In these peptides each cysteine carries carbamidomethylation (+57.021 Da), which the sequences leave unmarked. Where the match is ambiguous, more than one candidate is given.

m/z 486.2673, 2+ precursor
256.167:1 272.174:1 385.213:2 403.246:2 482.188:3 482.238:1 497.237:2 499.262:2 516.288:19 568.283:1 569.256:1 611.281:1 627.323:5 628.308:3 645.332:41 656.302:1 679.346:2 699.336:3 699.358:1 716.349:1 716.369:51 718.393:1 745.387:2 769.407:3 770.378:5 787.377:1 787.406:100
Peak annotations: 516.288: y(4) | 645.332: y(5) | 716.369: y(6) | 787.406: y(7) | 256.167: b(3) | 499.262: y(4)-NH3 | 627.323: y(5)-H2O | 628.308: y(5)-NH3 | 699.336: y(6)-NH3 | 770.378: y(7)-NH3
Candidate: ALAAENNLR
Confidence in the match: 99%
Formula: C40H70N14O14 | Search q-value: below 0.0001 | Observed mass: 970.520 Da | Residues the ladder does not order: A1-L2, N6-R9

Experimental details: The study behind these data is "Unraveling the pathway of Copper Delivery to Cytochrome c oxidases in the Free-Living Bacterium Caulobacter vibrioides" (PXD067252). Sample source (organism): Caulobacter vibrioides NA1000. Proteins were cut into peptides with trypsin. Instrument of acquisition: timsTOF Pro.